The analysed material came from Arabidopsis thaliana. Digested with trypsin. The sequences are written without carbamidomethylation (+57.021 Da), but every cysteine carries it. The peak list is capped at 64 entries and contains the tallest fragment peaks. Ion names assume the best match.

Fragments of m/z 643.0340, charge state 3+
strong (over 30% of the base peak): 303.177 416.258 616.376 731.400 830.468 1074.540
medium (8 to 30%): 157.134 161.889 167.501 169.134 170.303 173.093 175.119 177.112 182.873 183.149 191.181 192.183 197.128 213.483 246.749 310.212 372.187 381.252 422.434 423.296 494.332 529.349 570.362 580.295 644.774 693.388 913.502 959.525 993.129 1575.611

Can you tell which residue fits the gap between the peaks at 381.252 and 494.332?
Taking the difference yields 113.080, in agreement with leucine or isoleucine (L/I), residue mass 113.084.

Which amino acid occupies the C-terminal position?
It is arginine (R).

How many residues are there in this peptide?
18 residues long.

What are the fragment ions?
y1 175.119, y3 303.177, y4 416.258, y5 529.349, y6 616.376, y7 731.400, y8 830.468, y9 959.525, y10 1074.540, b4 381.252, b5 494.332, a2 157.134, int(PV-CO) 169.134, int(PV) 197.128, int(PVI) 310.212, int(PVII) 423.296, int(PVIIF) 570.362

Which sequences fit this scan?
LAPVIIFVDEVDSLLGAR
Chance of being right: 99%

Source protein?
P-loop containing nucleoside triphosphate hydrolases superfamily protein (At3g19740, F4JCC9), residues 797 to 814 (not unique: other genes encoding it, 5).